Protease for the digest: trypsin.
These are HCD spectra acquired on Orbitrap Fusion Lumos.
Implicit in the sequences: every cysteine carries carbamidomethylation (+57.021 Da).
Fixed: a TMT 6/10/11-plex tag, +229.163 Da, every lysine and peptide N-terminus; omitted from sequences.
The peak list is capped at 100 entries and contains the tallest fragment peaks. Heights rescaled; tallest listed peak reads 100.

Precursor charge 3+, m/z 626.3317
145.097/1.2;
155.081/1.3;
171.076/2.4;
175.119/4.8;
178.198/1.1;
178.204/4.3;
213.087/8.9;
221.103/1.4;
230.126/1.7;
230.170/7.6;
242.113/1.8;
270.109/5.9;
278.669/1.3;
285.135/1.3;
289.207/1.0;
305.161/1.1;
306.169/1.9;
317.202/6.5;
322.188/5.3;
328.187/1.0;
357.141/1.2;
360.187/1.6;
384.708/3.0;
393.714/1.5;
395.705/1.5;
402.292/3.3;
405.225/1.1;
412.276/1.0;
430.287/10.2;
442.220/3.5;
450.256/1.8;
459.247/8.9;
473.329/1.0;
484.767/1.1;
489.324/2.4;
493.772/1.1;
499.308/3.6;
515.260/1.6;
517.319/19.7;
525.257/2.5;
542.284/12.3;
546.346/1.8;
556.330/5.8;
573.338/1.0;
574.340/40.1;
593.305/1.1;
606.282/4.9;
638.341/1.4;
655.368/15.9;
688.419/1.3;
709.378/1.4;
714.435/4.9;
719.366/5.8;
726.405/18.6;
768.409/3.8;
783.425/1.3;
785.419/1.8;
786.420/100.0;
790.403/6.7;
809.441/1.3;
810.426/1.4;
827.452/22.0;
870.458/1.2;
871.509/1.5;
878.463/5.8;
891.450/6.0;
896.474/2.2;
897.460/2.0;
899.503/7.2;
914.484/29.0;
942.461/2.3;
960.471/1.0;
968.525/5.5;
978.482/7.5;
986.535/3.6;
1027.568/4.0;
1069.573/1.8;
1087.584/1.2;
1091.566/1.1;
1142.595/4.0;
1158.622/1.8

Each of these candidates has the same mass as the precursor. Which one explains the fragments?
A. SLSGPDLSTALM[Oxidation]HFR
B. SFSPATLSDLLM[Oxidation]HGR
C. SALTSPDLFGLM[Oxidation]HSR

The answer is A, SLSGPDLSTALM[Oxidation]HFR. Matching b and y ions: 21 for A, 2 for B and 2 for C.

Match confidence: 99%
Annotation: 155.081 [int. GP] | 175.119 [y1] | 213.087 [int. PD] | 230.126 [y3^2] | 230.170 [cleaved tag] | 242.113 [int. SGP] | 270.109 [int. GPD] | 285.135 [int. HF] | 289.207 [a1] | 305.161 [y2-NH3] | 317.202 [b1] | 322.188 [y2] | 328.187 [y5-CH4SO^2] | 357.141 [int. SGPD] | 360.187 [y5^2] | 395.705 [y6^2] | 402.292 [a2] | 412.276 [b2-H2O] | 430.287 [b2] | 442.220 [y3-NH3] | 459.247 [y3] | 489.324 [a3] | 499.308 [b3-H2O] | 517.319 [b3] | 542.284 [y4-CH4SO] | 546.346 [a4] | 556.330 [b4-H2O] | 574.340 [b4] | 606.282 [y4] | 655.368 [y5-CH4SO] | 719.366 [y5] | 726.405 [y6-CH4SO] | 768.409 [b6-H2O] | 786.420 [b6] | 790.403 [y6] | 827.452 [y7-CH4SO] | 871.509 [a7] | 891.450 [y7] | 899.503 [b7] | 914.484 [y8-CH4SO] | 960.471 [y8-H2O] | 968.525 [b8-H2O] | 978.482 [y8] | 986.535 [b8] | 1027.568 [y9-CH4SO] | 1069.573 [b9-H2O] | 1087.584 [b9] | 1091.566 [y9] | 1142.595 [y10-CH4SO] | 1158.622 [b10]